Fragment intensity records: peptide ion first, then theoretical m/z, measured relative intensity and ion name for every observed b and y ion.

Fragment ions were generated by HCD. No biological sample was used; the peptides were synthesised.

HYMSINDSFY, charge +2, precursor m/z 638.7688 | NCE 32
182.081/100 [y1]
301.130/47 [b2]
329.150/38 [y2]
373.668/5 [b6^2]
431.182/9 [b7^2]
432.170/23 [b3]
519.202/53 [b4]
632.286/36 [b5]
746.329/31 [b6]
861.356/48 [b7]
948.388/54 [b8]
1095.456/14 [b9]

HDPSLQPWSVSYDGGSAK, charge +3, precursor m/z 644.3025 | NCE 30
147.113/4 [y1]
218.150/2 [y2]
253.093/26 [b2]
275.635/4 [b5^2]
305.182/3 [y3]
339.664/9 [b6^2]
362.203/2 [y4]
388.190/4 [b7^2]
419.225/15 [y5]
437.178/15 [b4]
481.230/3 [b8^2]
524.746/3 [b9^2]
534.252/13 [y6]
550.262/24 [b5]
627.293/24 [y12^2]
678.321/100 [b6]
697.315/20 [y7]
775.373/2 [b7]
784.347/57 [y8]
785.352/19 [b14^2]
883.416/26 [y9]
961.453/4 [b8]
970.448/59 [y10]
1048.485/2 [b9]
1156.527/11 [y11]
1253.580/20 [y12]

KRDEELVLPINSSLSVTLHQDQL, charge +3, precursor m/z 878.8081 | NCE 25
132.102/6 [y1]
260.160/12 [y2]
375.187/4 [y3]
386.203/4 [b6^2]
435.738/25 [b7^2]
492.280/67 [b8^2]
503.246/9 [y4]
540.806/25 [b9^2]
577.314/6 [y10^2]
597.348/27 [b10^2]
640.305/25 [y5]
654.370/24 [b11^2]
697.886/23 [b12^2]
721.368/4 [y13^2]
741.402/38 [b13^2]
753.389/15 [y6]
771.400/10 [b6]
797.944/35 [b14^2]
826.436/78 [y15^2]
841.460/25 [b15^2]
854.437/42 [y7]
870.468/78 [b7]
882.978/21 [y16^2]
890.994/16 [b16^2]
941.518/12 [b17^2]
953.505/20 [y8]
983.552/100 [b8]
998.060/5 [b18^2]
1040.537/51 [y9]
1066.589/8 [b19^2]
1153.621/13 [y10]
1188.132/16 [b21^2]
1193.689/8 [b10]
1240.653/12 [y11]
1327.685/7 [y12]
1441.728/7 [y13]

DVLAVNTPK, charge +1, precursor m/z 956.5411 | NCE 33
147.113/12 [y1]
215.103/19 [b2]
244.166/55 [y2]
328.187/75 [b3]
345.213/19 [y3]
399.224/100 [b4]
459.256/44 [y4]
498.292/32 [b5]
558.325/18 [y5]
629.362/18 [y6]
713.383/22 [b7]

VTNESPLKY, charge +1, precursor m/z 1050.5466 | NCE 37
201.123/13 [b2]
310.176/100 [y2]
315.166/11 [b3]
423.260/10 [y3]
444.209/9 [b4]
520.313/33 [y4]
531.241/5 [b5]
607.345/7 [y5]
628.294/5 [b6]

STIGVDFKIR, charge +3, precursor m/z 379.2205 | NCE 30
175.119/21 [y1]
189.087/30 [b2]
282.187/49 [y4^2]
288.203/33 [y2]
339.700/32 [y5^2]
389.235/20 [y6^2]
416.298/38 [y3]
417.745/98 [y7^2]
474.287/24 [y8^2]
563.366/53 [y4]
678.393/100 [y5]
777.462/16 [y6]
834.483/88 [y7]

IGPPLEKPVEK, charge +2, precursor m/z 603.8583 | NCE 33
147.113/7 [y1]
171.113/3 [b2]
268.166/2 [b3]
276.155/5 [y2]
365.218/2 [b4]
470.279/23 [y8^2]
472.277/12 [y4]
518.805/100 [y9^2]
547.316/32 [y10^2]
600.372/6 [y5]
607.345/2 [b6]
729.414/6 [y6]
842.498/6 [y7]
939.551/35 [y8]
1036.604/3 [y9]
1093.625/3 [y10]

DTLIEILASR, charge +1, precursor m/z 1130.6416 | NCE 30
175.119/35 [y1]
330.166/16 [b3]
333.188/10 [y3]
443.250/33 [b4]
446.272/10 [y4]
559.356/57 [y5]
572.293/68 [b5]
685.377/41 [b6]
798.461/13 [b7]
1015.615/100 [y9]

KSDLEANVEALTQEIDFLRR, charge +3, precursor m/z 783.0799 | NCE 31
175.119/20 [y1]
216.134/10 [b2]
296.190/40 [y4^2]
331.161/15 [b3]
573.288/10 [b5]
591.373/20 [y4]
681.380/15 [y11^2]
745.902/15 [y12^2]
795.436/15 [y13^2]
852.457/30 [y14^2]
887.976/60 [y15^2]
952.497/50 [y16^2]
1009.039/40 [y17^2]
1057.516/5 [b10]
1066.553/45 [y18^2]
1110.069/100 [y19^2]

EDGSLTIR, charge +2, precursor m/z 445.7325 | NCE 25
175.119/18 [y1]
245.077/7 [b2]
251.671/5 [y4^2]
288.203/26 [y2]
295.187/2 [y5^2]
323.698/2 [y6^2]
389.251/100 [y3]
502.335/53 [y4]
589.367/12 [y5]
646.388/37 [y6]
761.415/8 [y7]

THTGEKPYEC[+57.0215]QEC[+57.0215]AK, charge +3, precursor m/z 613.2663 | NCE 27
147.113/3 [y1]
218.150/2 [y2]
239.114/38 [b2]
340.162/5 [b3]
378.181/2 [y3]
398.160/1 [y6^2]
457.722/2 [b8^2]
507.223/2 [y4]
522.243/2 [b9^2]
526.226/2 [b5]
592.739/10 [y9^2]
602.259/1 [b10^2]
635.282/2 [y5]
654.321/2 [b6]
656.787/6 [y10^2]
721.308/1 [y11^2]
730.809/2 [b12^2]
749.819/21 [y12^2]
795.312/7 [y6]
800.343/100 [y13^2]
846.343/2 [b14^2]
868.872/1 [y14^2]
924.355/5 [y7]
1087.418/2 [y8]
1184.471/14 [y9]

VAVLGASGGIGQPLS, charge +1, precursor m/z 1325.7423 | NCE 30
171.113/15 [b2]
219.134/10 [y2]
270.181/46 [b3]
316.187/77 [y3]
383.265/14 [b4]
440.287/17 [b5]
444.245/7 [y4]
511.324/39 [b6]
598.356/11 [b7]
655.377/34 [b8]
671.372/10 [y7]
712.399/100 [b9]
728.394/10 [y8]
815.426/8 [y9]
825.483/49 [b10]
882.504/18 [b11]
1010.563/26 [b12]

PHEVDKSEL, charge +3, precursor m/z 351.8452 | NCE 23
132.102/48 [y1]
182.584/7 [b3^2]
232.119/4 [b4^2]
235.119/100 [b2]
289.632/13 [b5^2]
348.177/4 [y3]
364.162/51 [b3]
397.196/19 [b7^2]
461.717/94 [b8^2]
463.230/19 [b4]
476.271/15 [y4]
578.257/27 [b5]
591.298/49 [y5]
706.352/12 [b6]